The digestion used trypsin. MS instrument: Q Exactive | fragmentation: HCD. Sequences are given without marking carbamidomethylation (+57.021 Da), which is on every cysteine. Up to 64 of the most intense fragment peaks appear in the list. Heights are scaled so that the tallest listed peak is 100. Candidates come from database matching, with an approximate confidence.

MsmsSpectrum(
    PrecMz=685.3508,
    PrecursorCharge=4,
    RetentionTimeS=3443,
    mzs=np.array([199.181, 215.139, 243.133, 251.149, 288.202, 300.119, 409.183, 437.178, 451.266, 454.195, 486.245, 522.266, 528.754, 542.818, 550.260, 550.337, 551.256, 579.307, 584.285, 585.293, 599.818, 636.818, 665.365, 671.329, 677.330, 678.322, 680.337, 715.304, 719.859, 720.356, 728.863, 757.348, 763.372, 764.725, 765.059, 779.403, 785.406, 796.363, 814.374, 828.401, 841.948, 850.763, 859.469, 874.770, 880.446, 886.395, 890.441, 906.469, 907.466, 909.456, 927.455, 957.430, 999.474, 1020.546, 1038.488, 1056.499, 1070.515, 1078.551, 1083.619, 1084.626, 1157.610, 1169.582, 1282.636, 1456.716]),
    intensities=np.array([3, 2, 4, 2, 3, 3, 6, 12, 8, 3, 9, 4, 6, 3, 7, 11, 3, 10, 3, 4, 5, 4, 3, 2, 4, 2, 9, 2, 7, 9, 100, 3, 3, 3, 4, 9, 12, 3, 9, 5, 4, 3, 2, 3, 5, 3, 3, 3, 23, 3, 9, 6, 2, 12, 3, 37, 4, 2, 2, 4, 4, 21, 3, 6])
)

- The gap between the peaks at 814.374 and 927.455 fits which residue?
  The step is 113.081; leucine or isoleucine (L/I) has residue mass 113.084 and matches it.

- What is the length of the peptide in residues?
  The peptide has 23 residues.

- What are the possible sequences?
  VAEFHTELELLPSDHIQNDVYIR (99%)

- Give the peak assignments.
  internal EL-CO 215.14
internal EL 243.13
internal HI 251.15
y2 288.20
internal PSD 300.12
internal PSDH 437.18
y3 451.27
y12+++ 486.25
b9++ 528.75
internal PSDHI 550.26
y4 550.34
y9++ 579.31
b5 584.29
b10++ 585.29
y10++ 636.82
y5 665.37
y11-H2O++ 671.33
internal PSDHIQ 678.32
y11++ 680.34
y12-H2O++ 719.86
y12-NH3++ 720.36
y12++ 728.86
b20+++ 763.37
y19+++ 764.73
y19+++ iso1 765.06
y6 779.40
y13++ 785.41
b7-H2O 796.36
b7 814.37
y14++ 841.95
y22+++ 880.45
y7-NH3 890.44
y15++ 906.47
y7 907.47
b8-H2O 909.46
b8 927.46
y8 1020.55
b9-H2O 1038.49
b9 1056.50
y9 1157.61
b10 1169.58
b22++ 1282.64
y12 1456.72